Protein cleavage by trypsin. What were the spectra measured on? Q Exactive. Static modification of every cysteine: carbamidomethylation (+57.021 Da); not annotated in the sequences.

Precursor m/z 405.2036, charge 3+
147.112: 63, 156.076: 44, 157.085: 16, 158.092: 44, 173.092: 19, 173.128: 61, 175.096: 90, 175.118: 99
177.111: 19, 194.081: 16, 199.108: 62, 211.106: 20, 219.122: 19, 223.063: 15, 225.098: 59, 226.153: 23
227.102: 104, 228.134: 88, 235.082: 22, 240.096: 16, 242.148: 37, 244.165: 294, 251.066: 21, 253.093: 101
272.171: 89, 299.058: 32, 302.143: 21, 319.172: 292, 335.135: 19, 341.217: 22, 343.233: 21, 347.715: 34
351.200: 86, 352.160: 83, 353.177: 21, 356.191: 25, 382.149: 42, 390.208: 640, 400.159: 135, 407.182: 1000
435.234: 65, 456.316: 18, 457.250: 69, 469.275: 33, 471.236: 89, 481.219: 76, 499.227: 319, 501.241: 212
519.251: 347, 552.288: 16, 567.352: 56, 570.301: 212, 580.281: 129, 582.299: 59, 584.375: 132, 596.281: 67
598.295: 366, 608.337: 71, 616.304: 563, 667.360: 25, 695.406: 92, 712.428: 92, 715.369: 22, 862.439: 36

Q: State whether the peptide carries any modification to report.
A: Yes. To report: deamidation on N2.

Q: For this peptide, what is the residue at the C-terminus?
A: R, that is, arginine.

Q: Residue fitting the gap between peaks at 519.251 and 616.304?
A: The two peaks differ by 97.053; this matches proline (P), residue mass 97.053.

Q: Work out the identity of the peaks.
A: 175.118 y1 +R, 319.172 y3 +GS, 390.208 y4 +A, 519.251 y5 +E, 616.304 y6 +P, 715.369 y7 +V, 862.439 y8 +F, 352.160 b3 +VN[Deamidated]H, 499.227 b4 +F, 598.295 b5 +V, 158.092 y1-NH3, 302.143 y3-NH3, 501.241 y5-H2O, 335.135 b3-NH3, 481.219 b4-H2O, 580.281 b5-H2O, 471.236 a4, 570.301 a5, 199.108 int. PE-CO, 225.098 int. N[Deamidated]H-CO, 227.102 int. PE, 253.093 int. N[Deamidated]H, 400.159 int. N[Deamidated]HF

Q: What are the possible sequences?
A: VN[Deamidated]HFVPEAGSR
ID confidence: high, 95%

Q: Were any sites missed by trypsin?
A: No.

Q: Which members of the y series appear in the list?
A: y1, y3, y4, y5, y6, y7 and y8.

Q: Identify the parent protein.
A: Collagen alpha-3(VI) chain (COL6A3, P12111), residues 1728 to 1738.